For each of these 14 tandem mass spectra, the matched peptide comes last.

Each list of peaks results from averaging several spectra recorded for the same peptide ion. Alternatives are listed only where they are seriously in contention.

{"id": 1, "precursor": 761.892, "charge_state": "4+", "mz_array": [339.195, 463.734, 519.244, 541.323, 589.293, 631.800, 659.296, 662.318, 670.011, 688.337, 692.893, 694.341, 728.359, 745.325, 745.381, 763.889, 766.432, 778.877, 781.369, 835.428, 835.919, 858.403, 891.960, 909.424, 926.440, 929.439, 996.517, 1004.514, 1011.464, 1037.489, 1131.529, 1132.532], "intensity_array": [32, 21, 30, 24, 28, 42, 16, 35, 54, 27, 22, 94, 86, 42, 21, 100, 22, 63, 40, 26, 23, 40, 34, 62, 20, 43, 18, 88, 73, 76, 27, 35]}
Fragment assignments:
m/z 694.341: b6
m/z 1004.514: y18++
m/z 728.359: y13++
m/z 1037.489: b9
m/z 778.877: y14++
m/z 909.424: b8
m/z 670.011: y18+++
m/z 929.439: y8
m/z 631.800: b11++
m/z 745.325: y6
m/z 858.403: y7
m/z 781.369: b7
m/z 1132.532: y10 isotope
m/z 891.960: y16++
m/z 339.195: int. PQL
m/z 519.244: b9++
m/z 688.337: b12++
m/z 1131.529: y10
m/z 835.428: y15++
m/z 835.919: y15++ isotope
Candidate peptides:
1) KHEDAISQQPQLLTPVQTTALSMHNEK | highly likely
Cleavages seen: 12 of 26
Order taken from the database: K1-I6, P10-Q11, P15-Q17, S22-K27

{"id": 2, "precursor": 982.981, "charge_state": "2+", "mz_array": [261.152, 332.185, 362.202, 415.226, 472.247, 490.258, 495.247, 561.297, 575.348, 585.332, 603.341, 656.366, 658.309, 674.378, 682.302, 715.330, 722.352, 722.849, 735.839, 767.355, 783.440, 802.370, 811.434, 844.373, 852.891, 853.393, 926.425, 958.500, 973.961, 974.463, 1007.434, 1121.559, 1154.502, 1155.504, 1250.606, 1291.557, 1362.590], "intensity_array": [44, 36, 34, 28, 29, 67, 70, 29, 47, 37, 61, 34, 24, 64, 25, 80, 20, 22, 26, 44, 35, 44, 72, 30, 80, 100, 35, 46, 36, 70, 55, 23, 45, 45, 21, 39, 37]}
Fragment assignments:
m/z 853.393: b15++ isotope
m/z 715.330: y6
m/z 852.891: b15++
m/z 811.434: b8
m/z 495.247: y4
m/z 974.463: precursor-NH3++
m/z 490.258: b5
m/z 674.378: b7
m/z 603.341: b6
m/z 1007.434: y8
m/z 575.348: a6
m/z 958.500: b9
m/z 1155.504: y9 isotope
m/z 1154.502: y9
m/z 261.152: b2
m/z 802.370: y14++
m/z 1291.557: y10
m/z 1362.590: y11
m/z 585.332: b6-H2O
m/z 332.185: y3
m/z 973.961: precursor-H2O++
m/z 926.425: y16++
m/z 783.440: a8
m/z 362.202: b3
m/z 656.366: b7-H2O
m/z 844.373: y7
m/z 472.247: b5-H2O
m/z 415.226: b4-H2O
m/z 735.839: b13++
m/z 658.309: y5
m/z 1121.559: b10
m/z 1250.606: b11
Candidate peptides:
1) LFTAGIAHFYEGYYANK | almost certain
Cleavages seen: 14 of 16
Order taken from the database: A4-G5, N16-K17

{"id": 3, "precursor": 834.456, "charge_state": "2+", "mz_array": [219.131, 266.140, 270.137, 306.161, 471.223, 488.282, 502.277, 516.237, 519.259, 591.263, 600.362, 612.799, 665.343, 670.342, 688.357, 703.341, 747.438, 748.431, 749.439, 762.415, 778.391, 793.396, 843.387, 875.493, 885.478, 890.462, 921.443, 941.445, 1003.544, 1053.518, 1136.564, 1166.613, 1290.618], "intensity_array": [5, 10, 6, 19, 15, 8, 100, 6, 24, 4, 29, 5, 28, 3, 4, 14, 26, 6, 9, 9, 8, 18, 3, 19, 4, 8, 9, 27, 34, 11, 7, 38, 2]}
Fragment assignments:
m/z 502.277: y5
m/z 1166.613: b9
m/z 1003.544: b8
m/z 600.362: b5
m/z 665.343: y6
m/z 747.438: b6
m/z 875.493: b7
m/z 306.161: y3
m/z 793.396: y7
m/z 921.443: y8
m/z 748.431: b6 isotope
m/z 219.131: y2
Candidate peptides:
1) ILPYLFQQYPVSSI | almost certain
Cleavages seen: 7 of 13
Order taken from the database: I1-L5, P10-V11, S13-I14

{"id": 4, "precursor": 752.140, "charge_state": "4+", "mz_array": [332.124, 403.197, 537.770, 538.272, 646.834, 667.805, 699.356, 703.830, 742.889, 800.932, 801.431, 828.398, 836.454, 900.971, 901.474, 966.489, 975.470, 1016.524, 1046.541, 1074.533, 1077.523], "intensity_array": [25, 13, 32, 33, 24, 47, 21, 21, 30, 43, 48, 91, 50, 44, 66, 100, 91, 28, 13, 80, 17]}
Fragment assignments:
m/z 966.489: y17++
m/z 975.470: b9
m/z 828.398: b8
m/z 1074.533: b10
m/z 901.474: y16++ isotope
m/z 836.454: y15++
m/z 801.431: y14++ isotope
m/z 667.805: b12++
m/z 900.971: y16++
m/z 800.932: y14++
m/z 538.272: b10++ isotope
m/z 537.770: b10++
m/z 742.889: y13-NH3++
m/z 332.124: int. MEA
m/z 699.356: b7
m/z 1077.523: y9
m/z 1046.541: a10
Candidate peptides:
1) KLPSDASEFVMEAVPLLTNLLNHHDSK | highly likely
Cleavages seen: 8 of 26
Order taken from the database: K1-S7, V14-T18, N19-K27

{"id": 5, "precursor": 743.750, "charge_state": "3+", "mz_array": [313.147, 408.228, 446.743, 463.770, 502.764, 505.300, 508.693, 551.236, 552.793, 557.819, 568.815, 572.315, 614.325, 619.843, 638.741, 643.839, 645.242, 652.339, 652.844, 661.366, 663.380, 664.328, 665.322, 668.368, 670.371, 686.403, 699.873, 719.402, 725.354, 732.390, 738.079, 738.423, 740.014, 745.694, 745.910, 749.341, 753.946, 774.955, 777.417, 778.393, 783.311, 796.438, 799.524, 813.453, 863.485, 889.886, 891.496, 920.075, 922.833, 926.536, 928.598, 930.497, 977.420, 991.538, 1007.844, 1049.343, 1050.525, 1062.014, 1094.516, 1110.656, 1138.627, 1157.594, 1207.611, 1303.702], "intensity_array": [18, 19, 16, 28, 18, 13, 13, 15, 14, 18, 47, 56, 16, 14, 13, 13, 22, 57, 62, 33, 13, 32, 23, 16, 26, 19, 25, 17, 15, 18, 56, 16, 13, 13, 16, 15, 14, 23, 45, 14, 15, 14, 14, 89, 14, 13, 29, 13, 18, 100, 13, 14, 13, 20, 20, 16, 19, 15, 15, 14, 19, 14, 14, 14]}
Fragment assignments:
m/z 926.536: b8
m/z 813.453: b7
m/z 652.844: y12++ isotope
m/z 652.339: y12++
m/z 738.079: precursor-NH3+++
m/z 572.315: b5
m/z 777.417: y7
m/z 661.366: b12-H2O++
m/z 664.328: y6
m/z 463.770: b8++
m/z 670.371: b12++
m/z 699.873: y13-H2O++
m/z 665.322: y6 isotope
m/z 774.955: b14-NH3++
m/z 991.538: y9
m/z 313.147: int. PSQ
m/z 668.368: b6-NH3
m/z 738.423: precursor-NH3+++ isotope
m/z 551.236: y5
m/z 1303.702: y12
m/z 619.843: b11++
m/z 796.438: b7-NH3
m/z 643.839: y12-NH3++
Candidate peptides:
1) KLC[+57.0215]AVIQLPSQTLLLSMADK | highly likely
Cleavages seen: 8 of 19
Order taken from the database: K1-V5, I6-Q7, P9-Q11, S16-K20

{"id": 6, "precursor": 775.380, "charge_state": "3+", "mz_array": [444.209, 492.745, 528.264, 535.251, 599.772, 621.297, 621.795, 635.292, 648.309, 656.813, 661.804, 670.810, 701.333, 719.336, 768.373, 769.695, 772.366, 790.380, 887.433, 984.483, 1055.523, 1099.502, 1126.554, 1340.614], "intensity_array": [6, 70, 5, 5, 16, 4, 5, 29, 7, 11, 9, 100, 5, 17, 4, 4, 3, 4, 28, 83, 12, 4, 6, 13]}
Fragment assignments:
m/z 670.810: b13++
m/z 984.483: y10
m/z 492.745: y10++
m/z 635.292: b12++
m/z 887.433: y9
m/z 599.772: b11++
m/z 1340.614: b13
m/z 1055.523: y11
m/z 661.804: b13-H2O++
m/z 648.309: y6
m/z 1126.554: y12
m/z 701.333: b6
m/z 535.251: b10++
m/z 528.264: y11++
m/z 769.695: precursor-NH3+++
m/z 790.380: y8
m/z 772.366: y8-H2O
Candidate peptides:
1) KGEEEKPAAEEAAPPAAAATEEK | highly likely
Cleavages seen: 8 of 22
Order taken from the database: K1-K6, P7-E10, A18-K23

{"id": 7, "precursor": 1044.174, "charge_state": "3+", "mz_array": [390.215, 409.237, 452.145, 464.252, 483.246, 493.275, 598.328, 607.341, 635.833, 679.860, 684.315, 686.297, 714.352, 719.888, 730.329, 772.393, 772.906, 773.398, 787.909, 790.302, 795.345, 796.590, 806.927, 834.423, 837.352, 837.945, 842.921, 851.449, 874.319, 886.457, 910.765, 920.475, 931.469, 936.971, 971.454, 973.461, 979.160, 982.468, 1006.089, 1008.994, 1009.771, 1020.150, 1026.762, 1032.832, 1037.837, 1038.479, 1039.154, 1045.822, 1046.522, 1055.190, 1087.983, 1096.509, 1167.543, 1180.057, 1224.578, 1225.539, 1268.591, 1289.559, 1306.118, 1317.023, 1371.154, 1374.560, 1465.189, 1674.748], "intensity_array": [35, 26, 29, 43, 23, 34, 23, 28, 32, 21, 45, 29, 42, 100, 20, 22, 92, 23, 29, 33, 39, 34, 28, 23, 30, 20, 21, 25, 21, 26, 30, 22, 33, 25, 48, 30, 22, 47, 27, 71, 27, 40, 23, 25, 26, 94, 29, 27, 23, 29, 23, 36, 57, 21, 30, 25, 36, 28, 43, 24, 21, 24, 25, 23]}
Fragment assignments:
m/z 1038.479: precursor-NH3+++
m/z 772.906: b16++
m/z 1008.994: b21-H2O++
m/z 1167.543: y11
m/z 982.468: y8
m/z 684.315: y5
m/z 464.252: b4
m/z 1096.509: y10
m/z 1268.591: y12
m/z 390.215: y3
m/z 837.352: y16++
m/z 973.461: b20-H2O++
m/z 773.398: b7
m/z 483.246: y8-NH3++
m/z 1046.522: b22++
m/z 1371.154: b28++
m/z 679.860: b14++
m/z 842.921: b18-H2O++
Candidate peptides:
1) HNVLPPN[+0.9840]AIVSAGSVSSAC[+57.0215]TAGGGQLYMWGK | highly likely
Cleavages seen: 12 of 30
Order taken from the database: H1-L4, P5-N7, A8-S14, S17-C19, G24-L26, Y27-M28, W29-K31

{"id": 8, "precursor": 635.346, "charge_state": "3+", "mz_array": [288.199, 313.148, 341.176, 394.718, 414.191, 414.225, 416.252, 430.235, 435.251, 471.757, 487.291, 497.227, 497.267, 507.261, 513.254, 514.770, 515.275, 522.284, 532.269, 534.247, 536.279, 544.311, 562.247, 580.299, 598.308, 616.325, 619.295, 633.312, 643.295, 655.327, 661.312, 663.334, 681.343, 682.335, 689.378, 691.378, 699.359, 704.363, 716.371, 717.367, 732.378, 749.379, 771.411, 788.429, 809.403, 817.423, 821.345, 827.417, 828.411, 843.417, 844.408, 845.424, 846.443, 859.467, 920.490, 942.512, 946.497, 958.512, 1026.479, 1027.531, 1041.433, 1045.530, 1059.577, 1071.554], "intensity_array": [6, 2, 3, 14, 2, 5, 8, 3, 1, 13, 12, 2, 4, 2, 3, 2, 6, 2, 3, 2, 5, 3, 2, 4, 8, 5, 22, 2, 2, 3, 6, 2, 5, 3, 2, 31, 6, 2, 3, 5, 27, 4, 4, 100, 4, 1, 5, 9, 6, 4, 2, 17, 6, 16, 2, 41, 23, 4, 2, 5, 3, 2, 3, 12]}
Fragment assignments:
m/z 788.429: y8
m/z 691.378: y7
m/z 946.497: y10
m/z 845.424: b8
m/z 859.467: y9
m/z 394.718: y8++
m/z 487.291: y5
m/z 827.417: b8-H2O
m/z 416.252: y4
m/z 598.308: b6-H2O
m/z 288.199: y2
m/z 515.275: b5
m/z 828.411: b8-H2O isotope
m/z 699.359: b7-H2O
m/z 1027.531: b10-H2O
m/z 717.367: b7
m/z 414.225: b4
m/z 616.325: b6
m/z 497.267: b5-H2O
m/z 958.512: b9
m/z 1059.577: y11
m/z 430.235: y9++
m/z 313.148: int. SAPG
m/z 1045.530: b10
m/z 689.378: a7
m/z 817.423: a8
Candidate peptides:
1) LAQTTTTQLSAPGFAGAIR | almost certain
Cleavages seen: 12 of 18
Order taken from the database: L1-T4, G13-F14, G16-A17, I18-R19

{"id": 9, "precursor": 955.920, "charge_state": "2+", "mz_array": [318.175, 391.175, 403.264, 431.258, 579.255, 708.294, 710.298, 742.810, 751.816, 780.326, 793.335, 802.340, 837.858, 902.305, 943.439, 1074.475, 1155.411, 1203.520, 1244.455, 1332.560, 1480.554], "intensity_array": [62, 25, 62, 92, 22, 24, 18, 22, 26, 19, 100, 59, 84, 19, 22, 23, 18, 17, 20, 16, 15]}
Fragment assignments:
m/z 431.258: b4
m/z 318.175: b3
m/z 403.264: a4
m/z 391.175: y4
m/z 708.294: y7
m/z 1074.475: b10
m/z 943.439: b9
m/z 579.255: y6
m/z 1203.520: b11
m/z 1332.560: b12
m/z 1480.554: y14
Candidate peptides:
1) IFGLPGDDQMEESTTAAE | highly likely
Cleavages seen: 7 of 17
Order taken from the database: I1-G3, P5-Q9, S13-T14, T15-E18

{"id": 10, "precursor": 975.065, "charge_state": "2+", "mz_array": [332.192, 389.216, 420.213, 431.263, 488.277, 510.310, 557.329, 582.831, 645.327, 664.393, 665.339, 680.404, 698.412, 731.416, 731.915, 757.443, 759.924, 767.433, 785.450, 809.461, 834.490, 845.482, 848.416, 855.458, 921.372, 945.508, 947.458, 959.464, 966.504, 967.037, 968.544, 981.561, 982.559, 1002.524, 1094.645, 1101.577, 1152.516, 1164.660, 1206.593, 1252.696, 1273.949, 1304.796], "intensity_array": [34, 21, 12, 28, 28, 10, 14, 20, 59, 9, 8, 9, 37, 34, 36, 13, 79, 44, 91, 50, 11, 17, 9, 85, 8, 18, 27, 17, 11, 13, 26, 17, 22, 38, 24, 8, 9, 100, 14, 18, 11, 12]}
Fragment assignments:
m/z 1164.660: y12
m/z 785.450: b8
m/z 855.458: y9
m/z 759.924: y16++
m/z 645.327: y7
m/z 809.461: y17++
m/z 767.433: b8-H2O
m/z 698.412: b7
m/z 731.915: y15++ isotope
m/z 332.192: b3
m/z 731.416: y15++
m/z 431.263: b4
m/z 488.277: b5
m/z 968.544: y10
m/z 1094.645: b11
m/z 582.831: y12++
m/z 981.561: b10
m/z 757.443: a8
m/z 420.213: y4
m/z 1304.796: b13
m/z 680.404: b7-H2O
Candidate peptides:
1) LFAVGPLSPVLPLPGASGTR | highly likely
Cleavages seen: 9 of 19
Order taken from the database: L1-A3, P6-L7, P9-V10, P12-L13, P14-A16, S17-R20

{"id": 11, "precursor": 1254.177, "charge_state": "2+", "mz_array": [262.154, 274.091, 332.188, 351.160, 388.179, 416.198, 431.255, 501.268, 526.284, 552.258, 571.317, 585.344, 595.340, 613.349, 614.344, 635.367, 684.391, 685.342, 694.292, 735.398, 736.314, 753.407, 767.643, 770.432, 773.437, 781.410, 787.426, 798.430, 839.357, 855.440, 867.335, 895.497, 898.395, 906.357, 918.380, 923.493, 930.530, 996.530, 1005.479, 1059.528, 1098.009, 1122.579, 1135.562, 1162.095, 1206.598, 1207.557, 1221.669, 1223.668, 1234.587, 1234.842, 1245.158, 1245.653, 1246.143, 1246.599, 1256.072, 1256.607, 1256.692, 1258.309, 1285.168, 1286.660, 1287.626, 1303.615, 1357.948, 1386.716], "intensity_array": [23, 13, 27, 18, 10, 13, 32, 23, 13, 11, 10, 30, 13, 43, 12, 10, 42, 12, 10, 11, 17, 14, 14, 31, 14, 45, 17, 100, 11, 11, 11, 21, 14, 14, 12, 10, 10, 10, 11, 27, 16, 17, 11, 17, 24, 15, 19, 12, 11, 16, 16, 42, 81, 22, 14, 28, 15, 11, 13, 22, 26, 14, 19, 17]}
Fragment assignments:
m/z 798.430: b8
m/z 1246.143: precursor-NH3++ isotope
m/z 781.410: b8-NH3
m/z 613.349: b6
m/z 684.391: b7
m/z 1245.653: precursor-NH3++
m/z 431.255: y4
m/z 770.432: a8
m/z 332.188: y3
m/z 1059.528: y10
m/z 1286.660: y12
m/z 895.497: b9
m/z 1221.669: b12
m/z 1122.579: b11
m/z 787.426: y7
m/z 1162.095: y22++
m/z 1245.158: precursor-H2O++
m/z 595.340: b6-H2O
m/z 614.344: b6 isotope
m/z 855.440: y16++
Candidate peptides:
1) IASDLLANPVQVNIGNTDQLVANK | highly likely
Cleavages seen: 11 of 23
Order taken from the database: I1-A2, S3-L6, V10-Q11, N13-I14, G15-T17, D18-L20, A22-K24

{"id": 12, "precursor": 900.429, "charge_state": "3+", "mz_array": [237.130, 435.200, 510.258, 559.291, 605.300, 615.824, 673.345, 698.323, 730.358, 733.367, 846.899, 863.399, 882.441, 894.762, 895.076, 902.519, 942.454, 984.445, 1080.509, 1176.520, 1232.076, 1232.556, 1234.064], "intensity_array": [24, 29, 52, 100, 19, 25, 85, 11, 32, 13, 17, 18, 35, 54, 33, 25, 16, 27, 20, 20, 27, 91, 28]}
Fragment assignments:
m/z 559.291: b10++
m/z 673.345: b12++
m/z 894.762: precursor-NH3+++
m/z 730.358: b14++
m/z 435.200: y3
m/z 1232.076: y22++
m/z 615.824: b11++
m/z 237.130: b2
m/z 1080.509: y9
m/z 605.300: y5
m/z 733.367: y6
Candidate peptides:
1) HVIDTMALHVLDGGC[+57.0215]AFEQAVMER | highly likely
Cleavages seen: 9 of 23
Order taken from the database: H1-V2, I3-V10, A16-E18, A20-V21, M22-R24

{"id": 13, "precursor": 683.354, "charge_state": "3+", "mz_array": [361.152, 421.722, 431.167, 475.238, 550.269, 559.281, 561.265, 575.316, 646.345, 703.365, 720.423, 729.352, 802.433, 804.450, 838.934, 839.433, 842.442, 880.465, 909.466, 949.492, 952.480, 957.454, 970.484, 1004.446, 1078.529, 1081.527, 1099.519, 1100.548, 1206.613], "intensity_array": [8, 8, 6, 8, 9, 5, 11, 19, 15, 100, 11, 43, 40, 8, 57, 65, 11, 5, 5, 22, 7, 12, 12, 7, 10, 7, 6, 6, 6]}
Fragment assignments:
m/z 703.365: y7
m/z 729.352: b7
m/z 802.433: y8
m/z 949.492: y9
m/z 575.316: y5
m/z 646.345: y6
m/z 970.484: b9
m/z 842.442: b8
m/z 561.265: b5
m/z 1078.529: y10
m/z 361.152: b3
m/z 475.238: y9++
m/z 1081.527: b10-H2O
m/z 952.480: b9-H2O
m/z 1206.613: y11
m/z 1099.519: b10
Candidate peptides:
1) LC[+57.0215]SLSPALQEFVGASELAR | almost certain
Cleavages seen: 10 of 18
Order taken from the database: L1-S3, L4-S5, P6-A7, S15-R19

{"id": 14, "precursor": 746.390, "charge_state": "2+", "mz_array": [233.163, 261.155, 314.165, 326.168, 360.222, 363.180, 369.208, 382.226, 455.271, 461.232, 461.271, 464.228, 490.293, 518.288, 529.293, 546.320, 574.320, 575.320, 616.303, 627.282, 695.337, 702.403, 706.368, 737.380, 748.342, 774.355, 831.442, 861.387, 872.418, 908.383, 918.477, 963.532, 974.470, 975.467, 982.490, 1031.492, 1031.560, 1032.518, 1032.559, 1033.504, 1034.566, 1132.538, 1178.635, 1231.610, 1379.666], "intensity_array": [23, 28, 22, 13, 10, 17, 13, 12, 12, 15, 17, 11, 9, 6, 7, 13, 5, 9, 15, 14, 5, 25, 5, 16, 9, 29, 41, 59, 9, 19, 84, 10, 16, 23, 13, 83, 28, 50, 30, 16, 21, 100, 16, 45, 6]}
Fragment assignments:
m/z 1132.538: y10
m/z 1031.492: y9
m/z 861.387: y7
m/z 1231.610: y11
m/z 774.355: y6
m/z 261.155: b2
m/z 233.163: a2
m/z 363.180: y3
m/z 461.271: b4
m/z 974.470: y8
m/z 737.380: precursor-H2O++
m/z 616.303: y11++
m/z 627.282: y5
m/z 464.228: y4
m/z 360.222: b3
m/z 490.293: a5
m/z 518.288: b5
Candidate peptides:
1) LFVTGLSFYTSEK | almost certain
Cleavages seen: 9 of 12
Taxon: Zea mays
Order taken from the database: L1-F2, S11-K13

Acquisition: Sample: Zea mays. Fragmentation type: CID.